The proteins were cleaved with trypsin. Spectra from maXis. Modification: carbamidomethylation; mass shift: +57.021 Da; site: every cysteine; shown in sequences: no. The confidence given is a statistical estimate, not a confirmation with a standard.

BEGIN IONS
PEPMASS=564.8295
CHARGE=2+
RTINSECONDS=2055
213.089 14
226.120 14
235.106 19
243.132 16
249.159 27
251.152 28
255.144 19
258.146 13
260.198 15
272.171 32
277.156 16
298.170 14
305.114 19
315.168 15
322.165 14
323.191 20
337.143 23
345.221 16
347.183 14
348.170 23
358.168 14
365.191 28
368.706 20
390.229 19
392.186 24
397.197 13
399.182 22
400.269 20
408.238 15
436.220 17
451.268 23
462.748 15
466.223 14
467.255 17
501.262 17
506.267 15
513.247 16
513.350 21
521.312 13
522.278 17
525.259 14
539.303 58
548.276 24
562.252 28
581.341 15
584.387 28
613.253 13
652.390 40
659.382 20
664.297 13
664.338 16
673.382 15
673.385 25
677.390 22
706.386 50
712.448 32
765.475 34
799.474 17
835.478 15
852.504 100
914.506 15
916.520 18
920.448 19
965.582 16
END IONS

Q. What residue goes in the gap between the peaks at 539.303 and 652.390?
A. With a residue mass of 113.084, leucine or isoleucine (L/I) matches the gap of 113.087.

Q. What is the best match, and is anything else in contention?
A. YLSILNHLR
Assignment confidence: very high

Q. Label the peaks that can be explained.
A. a2 249.159 | b2 277.156 | int. LNH 365.191 | y3-NH3 408.238 | y4-NH3 522.278 | y4 539.303 | y5 652.390 | y6 765.475 | y7-NH3 835.478 | y7 852.504 | y8 965.582

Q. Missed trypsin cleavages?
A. None.

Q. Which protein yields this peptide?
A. Probable galacturonosyltransferase 4 (GAUT4, Q93ZX7), residues 416 to 424 (shared; other genes: 14).

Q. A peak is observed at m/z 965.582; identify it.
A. The peak at m/z 965.582 is assigned to y8, which represents the last 8 residues (LSILNHLR), charge 1+.

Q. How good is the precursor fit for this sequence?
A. The calculated m/z is 564.8298, so the error is -0.6 ppm.